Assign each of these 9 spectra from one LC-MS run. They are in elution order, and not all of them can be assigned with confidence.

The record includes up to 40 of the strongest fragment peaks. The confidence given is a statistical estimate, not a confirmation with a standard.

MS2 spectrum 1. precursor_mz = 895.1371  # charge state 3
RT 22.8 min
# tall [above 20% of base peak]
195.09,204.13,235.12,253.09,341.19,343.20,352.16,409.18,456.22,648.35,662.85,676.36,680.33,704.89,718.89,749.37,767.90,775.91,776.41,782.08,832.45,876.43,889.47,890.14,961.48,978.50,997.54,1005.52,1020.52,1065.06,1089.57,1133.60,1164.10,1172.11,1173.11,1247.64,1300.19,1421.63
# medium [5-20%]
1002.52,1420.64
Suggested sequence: AKE(+14.02)NFNRSKPHLNIGTIGHVDHGK - about even
Ions assigned:
341.19	y(3)
1020.52	y(10)
1089.57	b(9)
235.12	internal PH
749.37	y(7)
456.22	y(4)
1247.64	y(12)
204.13	y(2)
195.09	internal GH
1065.06	b(19)++
889.47	parent-NH3+++
409.18	internal GHVD
1172.11	b(21)++
1133.60	y(11)
352.16	internal HVD
343.20	b(3)
961.48	b(8)
832.45	b(14)++
253.09	internal DH
775.91	b(13)++
718.89	b(12)++

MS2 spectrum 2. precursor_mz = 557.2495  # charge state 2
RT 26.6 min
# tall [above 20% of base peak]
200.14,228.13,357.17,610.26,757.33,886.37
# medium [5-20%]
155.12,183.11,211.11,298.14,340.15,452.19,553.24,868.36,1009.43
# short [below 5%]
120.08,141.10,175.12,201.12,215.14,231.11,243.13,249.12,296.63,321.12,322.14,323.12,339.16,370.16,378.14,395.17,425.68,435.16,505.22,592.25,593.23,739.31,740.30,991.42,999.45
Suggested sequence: NLEFGTGGM(+31.99)R - highly likely
Modified residues: dioxidation on M9 | Precursor error: -6.8 ppm | Matched intensity: 89% | Bond coverage: 8 of 9 | Protein match: Phosphoglucomutase/phosphomannomutase alpha/beta/alpha domain I (Fjoh_0112, A5FNR5) | Organism: Flavobacterium johnsoniae
Ions assigned:
757.33	y(7)
886.37	y(8)
200.14	a(2)
610.26	y(6)
228.13	b(2)
357.17	b(3)
452.19	y(4)
868.36	y(8)-H2O
553.24	y(5)
211.11	b(2)-NH3
340.15	b(3)-NH3
740.30	y(7)-NH3
739.31	y(7)-H2O
175.12	y(1)
593.23	y(6)-NH3
435.16	y(4)-NH3
243.13	internal LE
215.14	internal LE-CO
592.25	y(6)-H2O
120.08	F immonium
395.17	y(3)
339.16	b(3)-H2O
378.14	y(3)-NH3
999.45	y(9)
370.16	y(7)-H2O++
296.63	y(6)-H2O++
321.12	y(2)-NH3

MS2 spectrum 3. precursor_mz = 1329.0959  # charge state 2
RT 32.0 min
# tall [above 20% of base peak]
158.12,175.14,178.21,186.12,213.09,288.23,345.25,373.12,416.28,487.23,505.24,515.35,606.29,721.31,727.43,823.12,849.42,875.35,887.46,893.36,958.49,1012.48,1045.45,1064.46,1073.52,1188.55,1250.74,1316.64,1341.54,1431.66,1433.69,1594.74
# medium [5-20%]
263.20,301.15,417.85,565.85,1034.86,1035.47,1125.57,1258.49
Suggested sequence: no reliable match

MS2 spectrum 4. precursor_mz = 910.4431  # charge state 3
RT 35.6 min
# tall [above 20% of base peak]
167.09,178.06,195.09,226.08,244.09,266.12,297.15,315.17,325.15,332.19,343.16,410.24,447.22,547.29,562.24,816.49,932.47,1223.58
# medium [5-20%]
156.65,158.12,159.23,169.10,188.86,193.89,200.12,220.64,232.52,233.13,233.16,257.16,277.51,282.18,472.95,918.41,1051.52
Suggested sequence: ENVIAGESGGITQHIGAYGVTLDN(+0.98)GQK - highly likely
Modified residues: deamidation on N24 | Precursor error: -8.4 ppm | Matched intensity: 41% | Bond coverage: 7 of 26 | Protein match: Translation initiation factor IF-2 (infB, A5FJF9) | Organism: Flavobacterium johnsoniae
Ions assigned:
244.09	b(2)
1223.58	y(12)
447.22	y(4)
226.08	b(2)-H2O
343.16	b(3)
325.15	b(3)-H2O
315.17	a(3)
562.24	y(5)
332.19	y(3)
932.47	y(9)
257.16	y(2)-H2O

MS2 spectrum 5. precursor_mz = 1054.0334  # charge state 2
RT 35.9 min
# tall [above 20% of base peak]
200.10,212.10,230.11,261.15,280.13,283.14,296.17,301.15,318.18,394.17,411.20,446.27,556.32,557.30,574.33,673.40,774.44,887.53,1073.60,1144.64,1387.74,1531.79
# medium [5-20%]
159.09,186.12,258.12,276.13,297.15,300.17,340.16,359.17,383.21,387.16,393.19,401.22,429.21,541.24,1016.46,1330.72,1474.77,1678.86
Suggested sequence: AGATQFGSGWAWLTVQK(+57.02)GGK - about even; or AGATQFGSGWAWLTVQKGGK(+57.02) - less likely
Ions assigned for the leading candidate:
774.44	y(7)
446.27	y(4)
887.53	y(8)
1073.60	y(9)
283.14	b(4)-H2O
557.30	y(5)-NH3
574.33	y(5)
1144.64	y(10)
230.11	internal TQ
673.40	y(6)
212.10	internal TQ-H2O
261.15	y(3)
301.15	b(4)
1531.79	y(14)
1387.74	y(12)
411.20	b(5)-H2O
200.10	b(3)
429.21	b(5)
1678.86	y(15)
300.17	internal WL
159.09	W immonium
186.12	y(2)-H2O
276.13	internal QF
1474.77	y(13)
258.12	internal WA
401.22	a(5)
1330.72	y(11)
1016.46	b(11)-H2O

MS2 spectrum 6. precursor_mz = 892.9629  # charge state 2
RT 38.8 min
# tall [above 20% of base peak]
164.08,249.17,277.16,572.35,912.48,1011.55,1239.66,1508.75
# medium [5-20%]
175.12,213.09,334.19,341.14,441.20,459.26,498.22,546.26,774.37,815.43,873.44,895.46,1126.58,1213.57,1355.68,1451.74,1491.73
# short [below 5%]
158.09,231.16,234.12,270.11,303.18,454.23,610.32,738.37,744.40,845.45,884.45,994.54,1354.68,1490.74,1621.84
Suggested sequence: (+26.02)-HIGPDLDVPAGDIGVGAR - more likely than not
Ions assigned:
164.08	b(1)
1508.75	y(16)
572.35	y(6)
1011.55	y(11)
277.16	b(2)
912.48	y(10)
249.17	a(2)
1239.66	y(13)
774.37	b(7)
1451.74	y(15)
1126.58	y(12)
334.19	b(3)
175.12	y(1)
546.26	b(5)
341.14	internal PAGD
873.44	b(8)
441.20	internal PDLD
895.46	y(10)-NH3
815.43	y(9)
1491.73	y(16)-NH3
213.09	internal PD
1355.68	y(14) 13C
459.26	y(5)
1213.57	b(12)
1621.84	y(17)
744.40	y(8)
270.11	internal GPD
1354.68	y(14)
454.23	internal PAGDI
303.18	y(3)
1490.74	y(16)-H2O
845.45	a(8)
884.45	parent-NH3++
158.09	y(1)-NH3

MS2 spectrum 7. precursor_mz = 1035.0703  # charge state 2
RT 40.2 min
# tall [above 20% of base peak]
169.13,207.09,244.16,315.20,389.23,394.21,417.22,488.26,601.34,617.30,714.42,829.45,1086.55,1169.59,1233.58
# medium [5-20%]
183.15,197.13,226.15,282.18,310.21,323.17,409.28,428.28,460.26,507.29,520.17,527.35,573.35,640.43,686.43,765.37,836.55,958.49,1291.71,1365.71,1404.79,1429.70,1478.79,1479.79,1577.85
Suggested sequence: none found

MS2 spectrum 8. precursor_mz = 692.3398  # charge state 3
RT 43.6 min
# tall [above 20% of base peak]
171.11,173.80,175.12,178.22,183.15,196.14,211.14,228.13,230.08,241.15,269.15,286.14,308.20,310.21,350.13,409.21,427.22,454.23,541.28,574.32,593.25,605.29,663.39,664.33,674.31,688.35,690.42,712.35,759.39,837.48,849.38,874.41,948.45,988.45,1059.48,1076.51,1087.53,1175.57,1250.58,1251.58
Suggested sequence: (+26.02)-ELASLGDIYVNDAFGTAHR - highly likely
Modified residues: an acetaldehyde adduct on the N-terminus | Precursor error: -6.9 ppm | Matched intensity: 40% | Bond coverage: 11 of 18 | Protein match: Phosphoglycerate kinase (pgk, A1E5U7) | Organism: Flavobacterium johnsoniae
Ions assigned:
241.15	a(2)
988.45	y(9)
269.15	b(2)
759.39	y(7)
175.12	y(1)
1087.53	y(10)
688.35	y(6)
1251.58	y(11) 13C
1250.58	y(11)
712.35	b(7)
874.41	y(8)
541.28	y(5)
409.21	b(4)-H2O
286.14	internal LGD
427.22	b(4)

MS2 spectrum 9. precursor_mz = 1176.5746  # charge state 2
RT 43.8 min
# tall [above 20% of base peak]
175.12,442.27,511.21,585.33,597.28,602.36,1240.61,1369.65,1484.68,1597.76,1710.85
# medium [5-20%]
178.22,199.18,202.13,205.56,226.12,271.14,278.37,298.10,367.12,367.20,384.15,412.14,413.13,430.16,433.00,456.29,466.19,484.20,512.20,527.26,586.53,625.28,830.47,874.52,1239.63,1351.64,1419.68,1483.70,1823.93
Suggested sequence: EEGNVLLLDEPTN(-17.03)DLDVNTLR - more likely than not
Ions assigned:
1240.61	y(11)
1484.68	y(13)
1597.76	y(14)
602.36	y(5)
511.21	b(5)-H2O
1369.65	y(12)
1710.85	y(15)
585.33	y(5)-NH3
175.12	y(1)
412.14	b(4)-H2O
1823.93	y(16)
1351.64	y(12)-H2O
271.14	internal GNV
830.47	y(7)
625.28	b(6)-NH3
413.13	b(4)-NH3
430.16	b(4)
298.10	b(3)-H2O

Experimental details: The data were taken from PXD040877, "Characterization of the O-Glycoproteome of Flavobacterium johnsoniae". In terms of species, the sample is from Flavobacterium johnsoniae UW101. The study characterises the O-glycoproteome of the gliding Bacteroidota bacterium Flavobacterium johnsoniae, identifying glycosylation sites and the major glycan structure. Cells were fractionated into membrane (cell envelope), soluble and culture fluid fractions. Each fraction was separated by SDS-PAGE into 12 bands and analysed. Sample details: strain: UW101; material: soluble fraction; extract: SDS-PAGE gel bands, trypsin digest. The protein sample was treated with trypsin for digestion. These spectra were measured on Orbitrap Fusion Lumos.